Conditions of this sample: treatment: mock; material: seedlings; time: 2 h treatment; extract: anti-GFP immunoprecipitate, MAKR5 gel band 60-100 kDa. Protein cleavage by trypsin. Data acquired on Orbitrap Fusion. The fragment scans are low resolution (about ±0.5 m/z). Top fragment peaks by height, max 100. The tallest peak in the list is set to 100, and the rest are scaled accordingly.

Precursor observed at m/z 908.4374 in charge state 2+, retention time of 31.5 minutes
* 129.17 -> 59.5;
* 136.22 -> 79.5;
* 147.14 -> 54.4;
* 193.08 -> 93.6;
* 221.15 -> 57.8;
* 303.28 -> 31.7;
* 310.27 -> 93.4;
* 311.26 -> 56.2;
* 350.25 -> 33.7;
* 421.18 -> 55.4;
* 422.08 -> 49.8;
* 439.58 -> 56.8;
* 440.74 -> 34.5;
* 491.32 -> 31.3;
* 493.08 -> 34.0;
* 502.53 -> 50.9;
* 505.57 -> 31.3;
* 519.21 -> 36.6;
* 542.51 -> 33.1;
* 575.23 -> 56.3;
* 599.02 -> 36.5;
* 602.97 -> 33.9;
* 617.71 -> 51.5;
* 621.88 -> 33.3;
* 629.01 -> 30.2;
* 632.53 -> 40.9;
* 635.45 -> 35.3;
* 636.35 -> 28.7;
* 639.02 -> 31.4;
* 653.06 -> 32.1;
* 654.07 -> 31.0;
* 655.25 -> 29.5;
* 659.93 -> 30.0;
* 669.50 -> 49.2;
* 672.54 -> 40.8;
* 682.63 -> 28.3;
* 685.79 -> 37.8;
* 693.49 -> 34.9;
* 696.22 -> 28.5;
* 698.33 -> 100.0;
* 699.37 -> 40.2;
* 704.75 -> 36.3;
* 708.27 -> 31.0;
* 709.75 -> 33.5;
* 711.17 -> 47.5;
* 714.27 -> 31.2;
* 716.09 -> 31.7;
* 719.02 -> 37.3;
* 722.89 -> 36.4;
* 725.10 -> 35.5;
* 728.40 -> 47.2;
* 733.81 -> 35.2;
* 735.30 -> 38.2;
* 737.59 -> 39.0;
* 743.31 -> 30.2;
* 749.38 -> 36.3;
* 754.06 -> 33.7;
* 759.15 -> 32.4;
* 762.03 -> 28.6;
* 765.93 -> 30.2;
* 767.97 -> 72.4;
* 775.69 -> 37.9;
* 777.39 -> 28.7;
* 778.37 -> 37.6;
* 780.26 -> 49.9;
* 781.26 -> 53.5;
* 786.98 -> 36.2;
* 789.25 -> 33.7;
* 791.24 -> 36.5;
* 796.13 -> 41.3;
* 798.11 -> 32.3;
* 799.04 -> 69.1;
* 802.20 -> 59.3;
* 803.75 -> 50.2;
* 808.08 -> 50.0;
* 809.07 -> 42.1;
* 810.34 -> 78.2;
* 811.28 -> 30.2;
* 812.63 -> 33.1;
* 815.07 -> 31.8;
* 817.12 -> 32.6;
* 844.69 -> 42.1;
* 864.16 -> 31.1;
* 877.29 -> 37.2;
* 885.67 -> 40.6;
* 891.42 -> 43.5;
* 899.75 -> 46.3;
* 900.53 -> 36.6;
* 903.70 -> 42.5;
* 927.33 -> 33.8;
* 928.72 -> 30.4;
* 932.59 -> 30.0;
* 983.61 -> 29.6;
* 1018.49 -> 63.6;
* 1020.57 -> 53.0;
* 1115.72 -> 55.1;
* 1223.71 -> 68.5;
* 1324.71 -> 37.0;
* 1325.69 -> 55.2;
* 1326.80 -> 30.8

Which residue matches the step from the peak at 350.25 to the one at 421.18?
A residue mass of 71.04, that of alanine (A), matches the observed gap of 70.93.

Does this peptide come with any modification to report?
None to report.

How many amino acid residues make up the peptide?
A total of 16 residues.

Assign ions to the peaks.
- 147.14: y1
- 310.27: y2
- 810.34: y6
- 1223.71: y10
- 1324.71: y11
- 221.15: b2
- 350.25: b3
- 421.18: b4
- 778.37: b8
- 891.42: b9
- 129.17: y1-H2O
- 193.08: a2
- 899.75: parent-H2O^2+
- 136.22: immonium Y
- 811.28: y6 M+1

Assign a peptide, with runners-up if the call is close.
1. GYEAATGKIDEELEYK - 99%

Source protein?
Subtilisin-like protease SBT1.3 (SBT1.3, Q9FLI4), residues 204 to 219; number of other genes with the same peptide: 2.

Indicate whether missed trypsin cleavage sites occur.
1; cleavage was missed after K8.